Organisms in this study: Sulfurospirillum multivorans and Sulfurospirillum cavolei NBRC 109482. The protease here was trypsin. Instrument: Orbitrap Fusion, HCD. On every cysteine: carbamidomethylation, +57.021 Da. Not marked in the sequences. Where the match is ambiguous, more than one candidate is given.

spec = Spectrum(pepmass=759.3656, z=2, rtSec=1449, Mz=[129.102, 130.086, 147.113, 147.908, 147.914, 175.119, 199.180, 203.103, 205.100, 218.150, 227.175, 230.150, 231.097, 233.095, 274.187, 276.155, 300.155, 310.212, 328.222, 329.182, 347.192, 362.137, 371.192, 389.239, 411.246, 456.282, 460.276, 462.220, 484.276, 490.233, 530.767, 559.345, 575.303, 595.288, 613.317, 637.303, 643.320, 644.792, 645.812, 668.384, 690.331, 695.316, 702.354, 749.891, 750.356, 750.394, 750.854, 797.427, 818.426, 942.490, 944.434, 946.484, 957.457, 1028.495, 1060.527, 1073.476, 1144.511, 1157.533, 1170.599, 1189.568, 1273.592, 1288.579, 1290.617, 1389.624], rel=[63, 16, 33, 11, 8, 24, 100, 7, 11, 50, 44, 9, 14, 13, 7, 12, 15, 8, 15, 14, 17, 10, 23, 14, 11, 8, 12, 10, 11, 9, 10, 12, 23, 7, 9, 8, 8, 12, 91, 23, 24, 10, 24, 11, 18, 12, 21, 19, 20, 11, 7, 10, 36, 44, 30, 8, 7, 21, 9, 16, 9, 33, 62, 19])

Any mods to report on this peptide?
The answer is no.

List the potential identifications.
KTMEACEGSLHVR
Confidence: 99%
Lower-ranked matches: none in contention

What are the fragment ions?
1028.495: y9, 957.457: y8, 1288.579: y11, 175.119: y1, 668.384: y6, 750.854: parent-NH3²⁺, 1157.533: y10, 1389.624: y12, 797.427: y7, 750.356: parent-H2O²⁺, 644.792: y11²⁺, 411.246: y3, 695.316: y12²⁺, 362.137: int(TME), 230.150: b2, 490.233: b4, 274.187: y2

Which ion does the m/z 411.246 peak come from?
The peak at m/z 411.246 is assigned to y3, which represents the last 3 residues (HVR), charge 1+.

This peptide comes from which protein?
4-hydroxy-4-methyl-2-oxoglutarate aldolase (rraA, A0AA86AMS2, Sulfurospirillum multivorans), residues 117 to 129.

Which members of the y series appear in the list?
y1, y2, y3, y6, y7, y8, y9, y10, y11 and y12.

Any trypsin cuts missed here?
1, C-terminal to K1.